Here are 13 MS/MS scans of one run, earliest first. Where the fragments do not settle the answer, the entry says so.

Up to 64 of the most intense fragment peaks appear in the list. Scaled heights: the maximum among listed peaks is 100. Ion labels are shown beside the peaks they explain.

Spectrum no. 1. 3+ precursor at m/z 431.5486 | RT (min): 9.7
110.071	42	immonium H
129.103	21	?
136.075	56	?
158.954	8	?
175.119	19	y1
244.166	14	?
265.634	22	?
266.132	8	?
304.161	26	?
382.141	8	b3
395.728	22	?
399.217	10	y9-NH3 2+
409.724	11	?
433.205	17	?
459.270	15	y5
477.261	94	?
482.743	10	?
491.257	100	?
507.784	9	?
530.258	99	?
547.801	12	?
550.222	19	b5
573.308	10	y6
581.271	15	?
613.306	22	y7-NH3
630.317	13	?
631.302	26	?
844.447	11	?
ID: EHDPALGNGGLGR
Est. probability: 90%
Likely interfering peptide: YKRPPMAHLTPEER (4+), giving y2 304.161, y3 433.205, y4 530.258, y5 631.302, b7 844.447

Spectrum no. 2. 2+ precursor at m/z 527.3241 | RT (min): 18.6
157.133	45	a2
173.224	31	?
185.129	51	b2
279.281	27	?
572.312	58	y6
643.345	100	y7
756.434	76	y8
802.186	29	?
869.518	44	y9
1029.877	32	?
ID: ALIIATGAAPR
Est. probability: 90%

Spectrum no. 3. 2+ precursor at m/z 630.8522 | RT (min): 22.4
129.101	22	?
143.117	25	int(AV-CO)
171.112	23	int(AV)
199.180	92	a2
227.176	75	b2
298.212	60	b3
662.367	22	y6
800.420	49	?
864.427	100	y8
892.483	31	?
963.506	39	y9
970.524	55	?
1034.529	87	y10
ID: ILAVSDGIM(+15.99)VAR
Est. probability: 90%

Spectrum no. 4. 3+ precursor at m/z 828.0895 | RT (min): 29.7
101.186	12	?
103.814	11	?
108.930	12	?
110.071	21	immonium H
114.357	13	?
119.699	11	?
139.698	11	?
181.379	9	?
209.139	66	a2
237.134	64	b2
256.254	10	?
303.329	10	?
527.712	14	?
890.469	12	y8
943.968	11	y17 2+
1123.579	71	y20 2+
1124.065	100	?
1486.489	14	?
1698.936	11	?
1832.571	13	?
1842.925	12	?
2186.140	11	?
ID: HVPVYVTEDMVGHKLGEFAPTR
Est. probability: 60%
Also possible: none of these, probability 40%

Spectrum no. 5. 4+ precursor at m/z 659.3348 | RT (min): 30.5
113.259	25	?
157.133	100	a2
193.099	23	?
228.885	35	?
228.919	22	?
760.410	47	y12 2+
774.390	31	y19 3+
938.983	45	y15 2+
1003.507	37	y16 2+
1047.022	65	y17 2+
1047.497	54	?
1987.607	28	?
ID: AIEDISEDIELHRPYVDDVHLR
Est. probability: 60%
Also possible: none of these, probability 40%

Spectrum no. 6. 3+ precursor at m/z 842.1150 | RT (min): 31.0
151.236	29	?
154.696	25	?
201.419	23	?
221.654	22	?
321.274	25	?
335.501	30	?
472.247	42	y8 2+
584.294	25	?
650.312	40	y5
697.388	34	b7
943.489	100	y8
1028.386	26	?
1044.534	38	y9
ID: VGAENIIISNTPIGTTPPVPENYK
Est. probability: 60%
Also possible: none of these, probability 40%

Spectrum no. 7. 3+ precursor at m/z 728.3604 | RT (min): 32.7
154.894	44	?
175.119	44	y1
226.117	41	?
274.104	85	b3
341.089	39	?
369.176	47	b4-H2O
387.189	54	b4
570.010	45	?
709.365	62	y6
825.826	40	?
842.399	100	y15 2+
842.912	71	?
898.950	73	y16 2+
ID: DGTLIGIDQDDFALDYAGKR
Est. probability: 90%

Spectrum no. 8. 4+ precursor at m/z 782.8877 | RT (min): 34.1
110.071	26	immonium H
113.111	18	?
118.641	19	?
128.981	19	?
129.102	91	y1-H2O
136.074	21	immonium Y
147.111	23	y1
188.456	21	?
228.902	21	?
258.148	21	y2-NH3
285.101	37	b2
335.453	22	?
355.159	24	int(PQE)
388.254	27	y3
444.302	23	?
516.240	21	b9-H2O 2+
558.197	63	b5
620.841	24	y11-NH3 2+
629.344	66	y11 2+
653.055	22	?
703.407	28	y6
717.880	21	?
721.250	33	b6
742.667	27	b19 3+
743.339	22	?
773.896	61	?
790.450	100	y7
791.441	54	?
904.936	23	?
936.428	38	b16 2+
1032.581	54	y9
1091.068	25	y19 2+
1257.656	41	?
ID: HM(+15.99)GTDYKVTIDDKSYTPQEISAMILQK
Est. probability: 90%

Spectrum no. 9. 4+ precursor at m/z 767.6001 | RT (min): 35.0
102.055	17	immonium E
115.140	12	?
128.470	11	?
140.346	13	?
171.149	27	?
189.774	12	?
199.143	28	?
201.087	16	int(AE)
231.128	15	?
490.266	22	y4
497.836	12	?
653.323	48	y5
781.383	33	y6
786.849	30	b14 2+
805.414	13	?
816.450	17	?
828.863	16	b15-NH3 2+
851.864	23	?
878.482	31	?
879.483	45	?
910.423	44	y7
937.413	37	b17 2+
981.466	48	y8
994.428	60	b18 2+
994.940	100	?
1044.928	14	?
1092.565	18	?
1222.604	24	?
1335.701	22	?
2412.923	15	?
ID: DGLTDAFNHYHMGITAENVAEQYDVTR
Est. probability: 90%

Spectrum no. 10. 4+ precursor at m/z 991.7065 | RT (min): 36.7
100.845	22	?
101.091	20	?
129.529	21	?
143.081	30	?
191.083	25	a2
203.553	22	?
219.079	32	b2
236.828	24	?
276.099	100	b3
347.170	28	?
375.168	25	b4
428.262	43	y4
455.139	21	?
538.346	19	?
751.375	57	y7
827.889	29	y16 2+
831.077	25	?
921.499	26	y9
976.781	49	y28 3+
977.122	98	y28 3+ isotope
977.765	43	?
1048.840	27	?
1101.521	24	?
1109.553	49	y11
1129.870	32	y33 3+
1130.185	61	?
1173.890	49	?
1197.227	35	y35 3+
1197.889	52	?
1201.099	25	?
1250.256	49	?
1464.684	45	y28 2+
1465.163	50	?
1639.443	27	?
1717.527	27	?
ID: SMGVAMSSATLPSKGGPIFDMEDGDMEIGMGIHGEPGVR
Est. probability: 90%

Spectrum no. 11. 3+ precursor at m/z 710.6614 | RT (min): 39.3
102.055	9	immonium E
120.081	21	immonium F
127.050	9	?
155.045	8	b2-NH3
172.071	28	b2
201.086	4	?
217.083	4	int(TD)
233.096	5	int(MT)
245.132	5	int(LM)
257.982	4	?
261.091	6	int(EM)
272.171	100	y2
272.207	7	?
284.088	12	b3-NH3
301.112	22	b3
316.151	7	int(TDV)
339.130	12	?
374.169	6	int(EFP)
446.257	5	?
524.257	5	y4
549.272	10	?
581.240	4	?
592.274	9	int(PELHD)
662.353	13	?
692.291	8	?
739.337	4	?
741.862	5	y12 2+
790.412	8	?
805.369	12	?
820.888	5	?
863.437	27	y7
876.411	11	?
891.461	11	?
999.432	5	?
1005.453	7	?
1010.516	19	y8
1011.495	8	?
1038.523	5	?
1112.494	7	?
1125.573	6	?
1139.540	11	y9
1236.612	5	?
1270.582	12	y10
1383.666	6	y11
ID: GNEMTDVLMEFPELHDPR
Est. probability: 99%
Likely interfering peptide: KEGFDDIAESFTQICVAEK (3+), giving y4 446.257, y5 549.272, y6 662.353, b6 692.291, y7 790.412, b7 805.369, b8 876.411, y8 891.461, b9 1005.453, y9 1038.523

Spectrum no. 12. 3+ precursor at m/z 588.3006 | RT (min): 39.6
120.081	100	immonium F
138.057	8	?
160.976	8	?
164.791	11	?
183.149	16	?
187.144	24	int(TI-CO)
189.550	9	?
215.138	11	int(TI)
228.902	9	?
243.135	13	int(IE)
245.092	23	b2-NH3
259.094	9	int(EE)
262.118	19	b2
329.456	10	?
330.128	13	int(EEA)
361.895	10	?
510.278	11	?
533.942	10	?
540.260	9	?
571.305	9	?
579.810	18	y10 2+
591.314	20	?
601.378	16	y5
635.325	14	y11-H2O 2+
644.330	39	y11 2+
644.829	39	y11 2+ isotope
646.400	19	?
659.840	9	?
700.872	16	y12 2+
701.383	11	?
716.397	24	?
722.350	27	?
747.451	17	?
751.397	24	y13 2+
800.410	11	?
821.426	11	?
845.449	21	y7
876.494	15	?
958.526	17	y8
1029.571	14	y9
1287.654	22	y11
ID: FNTIEEALEDLRQGK
Est. probability: 99%

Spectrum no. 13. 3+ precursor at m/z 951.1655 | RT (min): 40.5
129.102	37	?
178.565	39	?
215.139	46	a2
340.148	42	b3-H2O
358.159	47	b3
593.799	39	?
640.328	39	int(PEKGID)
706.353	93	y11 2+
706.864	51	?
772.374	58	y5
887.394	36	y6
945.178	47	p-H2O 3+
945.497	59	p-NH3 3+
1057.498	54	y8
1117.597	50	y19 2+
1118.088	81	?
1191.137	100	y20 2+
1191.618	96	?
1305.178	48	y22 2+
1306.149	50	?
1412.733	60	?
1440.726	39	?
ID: ELDLFANVRPVSVPEKGIDWTFYR
Est. probability: 90%

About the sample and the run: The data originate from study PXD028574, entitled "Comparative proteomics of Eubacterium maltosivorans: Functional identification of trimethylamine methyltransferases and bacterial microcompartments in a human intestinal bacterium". The sample was taken from Eubacterium maltosivorans. Conditions of this sample: material: cells; medium: basal medium with 2.5 g/L peptone and 2.5 g/L yeast extract; time: late exponential phase. The proteins were cleaved with trypsin. Setup: Orbitrap Exploris 480, HCD.